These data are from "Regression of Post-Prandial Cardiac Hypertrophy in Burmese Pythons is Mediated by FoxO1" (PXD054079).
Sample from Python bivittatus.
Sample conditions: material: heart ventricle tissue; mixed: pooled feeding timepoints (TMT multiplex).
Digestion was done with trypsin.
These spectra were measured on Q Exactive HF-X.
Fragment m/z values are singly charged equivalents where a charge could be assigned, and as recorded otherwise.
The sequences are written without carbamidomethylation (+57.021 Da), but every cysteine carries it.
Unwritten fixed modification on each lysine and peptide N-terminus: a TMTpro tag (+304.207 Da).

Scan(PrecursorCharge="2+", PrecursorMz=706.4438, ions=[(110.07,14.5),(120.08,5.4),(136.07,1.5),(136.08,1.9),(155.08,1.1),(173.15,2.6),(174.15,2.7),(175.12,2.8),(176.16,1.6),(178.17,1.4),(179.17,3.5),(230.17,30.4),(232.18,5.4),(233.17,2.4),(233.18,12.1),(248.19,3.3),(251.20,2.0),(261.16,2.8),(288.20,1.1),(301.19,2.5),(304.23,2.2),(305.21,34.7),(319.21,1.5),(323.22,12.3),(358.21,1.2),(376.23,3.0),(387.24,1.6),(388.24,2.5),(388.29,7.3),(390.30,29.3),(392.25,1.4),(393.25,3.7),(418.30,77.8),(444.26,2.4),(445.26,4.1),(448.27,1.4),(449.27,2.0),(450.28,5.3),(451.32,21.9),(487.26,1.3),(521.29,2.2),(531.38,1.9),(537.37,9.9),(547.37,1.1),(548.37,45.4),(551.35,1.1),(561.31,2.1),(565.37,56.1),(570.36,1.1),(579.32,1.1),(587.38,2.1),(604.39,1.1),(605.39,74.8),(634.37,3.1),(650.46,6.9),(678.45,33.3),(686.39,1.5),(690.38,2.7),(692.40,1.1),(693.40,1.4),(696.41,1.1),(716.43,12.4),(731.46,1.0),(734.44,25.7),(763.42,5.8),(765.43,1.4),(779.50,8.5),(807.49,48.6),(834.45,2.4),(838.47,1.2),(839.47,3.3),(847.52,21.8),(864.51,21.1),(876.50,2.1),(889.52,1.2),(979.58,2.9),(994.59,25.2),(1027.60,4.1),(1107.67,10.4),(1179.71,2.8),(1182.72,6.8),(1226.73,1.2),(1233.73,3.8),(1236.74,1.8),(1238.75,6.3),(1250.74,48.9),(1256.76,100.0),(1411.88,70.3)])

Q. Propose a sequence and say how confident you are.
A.
#1 LFLEGPK | 99%

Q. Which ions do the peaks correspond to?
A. 451.32 = y1 | 548.37 = y2 | 605.39 = y3 | 734.44 = y4 | 847.52 = y5 | 994.59 = y6 | 418.30 = b1 | 565.37 = b2 | 678.45 = b3 | 807.49 = b4 | 864.51 = b5 | 587.38 = y3-H2O | 716.43 = y4-H2O | 390.30 = a1 | 537.37 = a2 | 650.46 = a3 | 779.50 = a4 | 1411.88 = precursor | 155.08 = GP internal | 233.17 = FL-CO internal | 261.16 = FL internal | 120.08 = Imm-F | 305.21 = intact tag

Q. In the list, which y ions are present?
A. y1, y2, y3, y4, y5 and y6.

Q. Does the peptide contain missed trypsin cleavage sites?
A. No, none.

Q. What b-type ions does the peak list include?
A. b1, b2, b3, b4 and b5.

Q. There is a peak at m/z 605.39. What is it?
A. m/z: 605.39 | Ion: y3 | Description: the last 3 residues (GPK), charge 1+